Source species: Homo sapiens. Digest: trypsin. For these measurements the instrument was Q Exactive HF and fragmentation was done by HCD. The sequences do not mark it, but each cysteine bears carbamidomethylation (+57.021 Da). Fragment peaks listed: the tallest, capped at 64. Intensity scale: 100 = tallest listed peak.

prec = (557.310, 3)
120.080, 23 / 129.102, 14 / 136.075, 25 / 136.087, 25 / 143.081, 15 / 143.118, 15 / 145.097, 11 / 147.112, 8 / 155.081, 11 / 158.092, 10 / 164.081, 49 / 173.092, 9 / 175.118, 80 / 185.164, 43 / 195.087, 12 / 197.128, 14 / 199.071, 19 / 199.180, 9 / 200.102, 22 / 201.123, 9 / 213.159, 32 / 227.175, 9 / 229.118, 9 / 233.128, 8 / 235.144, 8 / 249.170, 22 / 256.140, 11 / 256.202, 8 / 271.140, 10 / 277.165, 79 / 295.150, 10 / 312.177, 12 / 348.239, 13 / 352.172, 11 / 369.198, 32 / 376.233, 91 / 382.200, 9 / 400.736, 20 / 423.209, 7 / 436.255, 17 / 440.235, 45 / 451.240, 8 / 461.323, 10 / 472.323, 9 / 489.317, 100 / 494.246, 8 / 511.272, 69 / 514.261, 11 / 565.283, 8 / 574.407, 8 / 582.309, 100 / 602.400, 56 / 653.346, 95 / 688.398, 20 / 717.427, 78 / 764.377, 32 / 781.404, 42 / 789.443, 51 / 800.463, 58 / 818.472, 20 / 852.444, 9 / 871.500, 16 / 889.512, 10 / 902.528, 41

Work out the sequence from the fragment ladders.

Precursor: m/z 557.310; charge: 3+; neutral mass: 1668.908 Da.

y series, read from the C-terminus, starting from water plus a proton (19.018):
y1 175.118: +156.100 = R
y2 312.177: +137.059 = H
y3 369.198: +57.021 = G
y4 440.235: +71.037 = A
y5 511.272: +71.037 = A
y6 582.309: +71.037 = A
y7 653.346: +71.037 = A
y8 781.404: +128.058 = Q
y9 852.444: +71.040 = A
Going from the last y ion to the whole peptide (MH+): 817.47 = an unassigned stretch

Take a proton (1.007) as the start and read the b series from the N-terminus:
b1 164.081: +163.074 = tentatively Y
b2 277.165: +113.084 = L/I
b3 376.233: +99.068 = V
b4 489.317: +113.084 = L/I
b5 602.400: +113.083 = L/I
b6 717.427: +115.027 = D
b7 818.472: +101.045 = T
b8 889.512: +71.040 = A

Together the steps give <163.074>LVLLDTAQAAAAGHR, with each open stretch written as its mass. L is written for L/I.

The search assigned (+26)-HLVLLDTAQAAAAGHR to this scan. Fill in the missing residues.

(+26)-H weighs 163.075, for the gap of 163.074.
Peptide mass: 1668.906 Da (calculated).

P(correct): 85%
Peak assignments: [(136.087, "a1"), (143.081, "int AA"), (145.097, "int TA-CO"), (155.081, "int TA-H2O"), (158.092, "y1-NH3"), (164.081, "b1"), (173.092, "int TA"), (175.118, "y1"), (185.164, "int LV-CO"), (195.087, "int GH"), (199.180, "int LL-CO"), (200.102, "int AQ"), (201.123, "int LD-CO"), (213.159, "int LV"), (227.175, "int LL"), (229.118, "int LD"), (249.170, "a2"), (256.140, "y5++"), (271.140, "int AQA"), (277.165, "b2"), (295.150, "y2-NH3"), (312.177, "y2"), (348.239, "a3"), (352.172, "y3-NH3"), (369.198, "y3"), (376.233, "b3"), (400.736, "b7-H2O++"), (423.209, "y4-NH3"), (436.255, "b8-H2O++"), (440.235, "y4"), (461.323, "a4"), (489.317, "b4"), (494.246, "y5-NH3"), (511.272, "y5"), (565.283, "y6-NH3"), (574.407, "a5"), (582.309, "y6"), (602.400, "b5"), (653.346, "y7"), (717.427, "b6"), (764.377, "y8-NH3"), (781.404, "y8"), (800.463, "b7-H2O"), (818.472, "b7"), (852.444, "y9"), (871.500, "b8-H2O"), (889.512, "b8")]